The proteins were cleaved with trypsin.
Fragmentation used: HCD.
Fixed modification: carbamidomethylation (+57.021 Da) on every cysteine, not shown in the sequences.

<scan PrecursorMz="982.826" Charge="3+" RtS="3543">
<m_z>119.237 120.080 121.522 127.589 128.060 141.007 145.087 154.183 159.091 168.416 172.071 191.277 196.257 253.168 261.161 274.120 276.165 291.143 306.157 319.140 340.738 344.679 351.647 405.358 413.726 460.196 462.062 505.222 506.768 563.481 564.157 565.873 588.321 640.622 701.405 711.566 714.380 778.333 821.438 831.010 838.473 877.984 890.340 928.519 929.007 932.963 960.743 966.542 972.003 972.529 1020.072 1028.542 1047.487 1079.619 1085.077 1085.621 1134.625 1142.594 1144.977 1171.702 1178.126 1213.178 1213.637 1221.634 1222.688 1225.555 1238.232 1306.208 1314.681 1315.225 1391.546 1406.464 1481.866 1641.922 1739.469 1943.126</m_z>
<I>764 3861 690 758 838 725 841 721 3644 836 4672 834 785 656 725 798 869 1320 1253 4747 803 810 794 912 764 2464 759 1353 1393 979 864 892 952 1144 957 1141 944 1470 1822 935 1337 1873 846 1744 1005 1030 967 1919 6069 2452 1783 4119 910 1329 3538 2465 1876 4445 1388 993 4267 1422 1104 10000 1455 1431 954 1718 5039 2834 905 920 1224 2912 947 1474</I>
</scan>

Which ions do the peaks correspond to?
y22(2+) 1221.634, y17(2+) 972.003, y23(2+) 1314.681, b3 319.140, b2 172.071, y20(2+) 1142.594, y21(2+) 1178.126, y18(2+) 1028.542, imm(F) 120.080, imm(W) 159.091, y19(2+) 1085.077, y15(2+) 877.984, y14(2+) 821.438, b4 505.222, y7 838.473, y9 1079.619, a3 291.143, y6 701.405, y5 588.321, WS internal 274.120

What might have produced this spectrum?
GNFWSADILSTIGYDNIIQHLNNGRK (prob. 99%)

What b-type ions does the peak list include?
b2, b3 and b4.

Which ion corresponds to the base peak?
The peak at m/z 1221.634 comes from y22(2+), that is, the last 22 residues (SADILSTIGYDNIIQHLNNGRK), charge 2+.

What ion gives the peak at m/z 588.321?
Ion y5 is the peak at m/z 588.321: the last 5 residues (NNGRK), charge 1+.

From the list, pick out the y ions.
y5, y6, y7, y9, y14, y15, y17, y18, y19, y20, y21, y22 and y23.